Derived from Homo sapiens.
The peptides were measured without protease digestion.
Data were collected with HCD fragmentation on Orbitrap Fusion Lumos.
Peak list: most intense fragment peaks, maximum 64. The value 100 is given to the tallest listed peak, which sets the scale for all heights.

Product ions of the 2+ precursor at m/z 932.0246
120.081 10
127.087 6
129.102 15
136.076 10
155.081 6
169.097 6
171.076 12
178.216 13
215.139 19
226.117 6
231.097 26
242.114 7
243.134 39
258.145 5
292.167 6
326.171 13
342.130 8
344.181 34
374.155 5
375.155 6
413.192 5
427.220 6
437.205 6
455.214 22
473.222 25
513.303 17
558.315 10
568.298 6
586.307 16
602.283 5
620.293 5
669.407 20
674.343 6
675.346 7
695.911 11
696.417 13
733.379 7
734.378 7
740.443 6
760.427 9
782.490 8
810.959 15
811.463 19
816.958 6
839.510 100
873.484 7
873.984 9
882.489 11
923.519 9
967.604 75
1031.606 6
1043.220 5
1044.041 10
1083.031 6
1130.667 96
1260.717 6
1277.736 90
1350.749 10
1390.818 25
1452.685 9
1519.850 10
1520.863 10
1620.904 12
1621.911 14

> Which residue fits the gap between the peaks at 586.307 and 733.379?
That is a gap of 147.072, so it matches phenylalanine (F) (residue mass 147.068).

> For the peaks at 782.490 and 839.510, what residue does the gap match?
Difference 57.020, in line with glycine (G) (residue mass 57.021).

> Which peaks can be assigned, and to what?
513.303 = y5, 669.407 = y6 +R, 782.490 = y7 +I, 839.510 = y8 +G, 967.604 = y9 +K, 1130.667 = y10 +Y, 1277.736 = y11 +F, 1390.818 = y12 +L, 695.911 = y12++, 1519.850 = y13 +E, 760.427 = y13++, 1620.904 = y14 +T, 810.959 = y14++, 243.134 = b2 +LE, 344.181 = b3 +T, 473.222 = b4 +E, 586.307 = b5 +L, 733.379 = b6 +F, 1350.749 = b11, 873.484 = b15++, 1260.717 = y11-NH3, 326.171 = b3-H2O, 455.214 = b4-H2O, 568.298 = b5-H2O, 215.139 = a2, 558.315 = a5, 923.519 = precursor-NH3++, 169.097 = int. PA, 231.097 = int. ET, 292.167 = int. YK, 120.081 = imm F, 136.076 = imm Y, 696.417 = y12++ iso1, 811.463 = y14++ iso1, 873.984 = b15++ iso1, 1520.863 = y13 iso1, 1621.911 = y14 iso1

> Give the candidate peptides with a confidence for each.
* LETELFYKGIRPAINV, very strong, 99%

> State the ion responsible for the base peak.
At m/z 839.510: y8, corresponding to the last 8 residues (GIRPAINV), charge 1+.

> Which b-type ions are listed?
b2, b3, b4, b5, b6, b11 and b15.

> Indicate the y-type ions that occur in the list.
y5, y6, y7, y8, y9, y10, y11, y12, y13 and y14.